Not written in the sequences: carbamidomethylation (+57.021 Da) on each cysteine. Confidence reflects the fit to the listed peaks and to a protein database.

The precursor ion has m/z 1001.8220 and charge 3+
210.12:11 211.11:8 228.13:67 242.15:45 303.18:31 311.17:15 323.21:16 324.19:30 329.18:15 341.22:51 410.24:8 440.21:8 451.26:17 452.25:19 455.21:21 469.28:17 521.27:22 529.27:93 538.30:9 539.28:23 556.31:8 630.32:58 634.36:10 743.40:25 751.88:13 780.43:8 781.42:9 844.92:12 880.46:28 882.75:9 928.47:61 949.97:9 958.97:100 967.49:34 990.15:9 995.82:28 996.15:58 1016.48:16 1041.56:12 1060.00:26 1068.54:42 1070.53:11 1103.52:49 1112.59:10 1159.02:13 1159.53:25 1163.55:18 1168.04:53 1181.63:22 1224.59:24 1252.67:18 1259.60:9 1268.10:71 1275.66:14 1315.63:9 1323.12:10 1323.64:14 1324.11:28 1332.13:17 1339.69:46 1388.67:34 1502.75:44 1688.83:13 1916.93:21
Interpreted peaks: 958.97 y16++, 529.27 y4, 1268.10 y22++, 228.13 b2, 996.15 prec-NH3+++, 630.32 y5, 1168.04 y20++, 341.22 b3, 1103.52 y19++, 1339.69 y12, 242.15 internal LQ, 1502.75 y13, 1068.54 y9, 1388.67 y24++, 967.49 y8, 303.18 y2, 324.19 b3-NH3, 995.82 prec-H2O+++, 880.46 y7, 1060.00 y18++, 743.40 y6, 1159.53 y20-NH3++, 1224.59 y21++, 539.28 b5-NH3, 1181.63 y10, 1916.93 y16, 452.25 b4-NH3, 1252.67 y11, 451.26 b4-H2O, 469.28 b4, 1332.13 y23++, 1016.48 y17++, 323.21 b3-H2O, 311.17 internal LQS-H2O, 329.18 internal LQS, 751.88 y13++, 1159.02 y20-H2O++, 1688.83 y14, 844.92 y14++, 210.12 b2-H2O, 1323.12 y23-H2O++, 949.97 y16-H2O++, 781.42 b7-NH3, 1315.63 b12, 538.30 b5-H2O, 556.31 b5, 211.11 b2-NH3, 780.43 b7-H2O
Hits:
1. QVLQSLESSDPMWYSALTSHLTPEQR - 0.99
Modifications: none | Elemental formula: C131H203N35O44S | Mass error: -0.1 ppm | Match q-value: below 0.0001 | Source protein: Importin N-terminal domain-containing protein (NEZAVI_LOCUS779, A0A9P0E1T0) | Location: 981-1006 | Organism: Nezara viridula | Residues the ladder does not order: Q1-V2, P11-M12, P23-E24, Q25-R26

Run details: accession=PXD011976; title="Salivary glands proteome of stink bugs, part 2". The sample originates from Nezara viridula. Conditions of this sample: material: salivary glands; sex and stage: mature female; extract: soluble protein extract, trypsin digest. Proteolytic enzyme: trypsin. Analysis was carried out on Q Exactive Plus.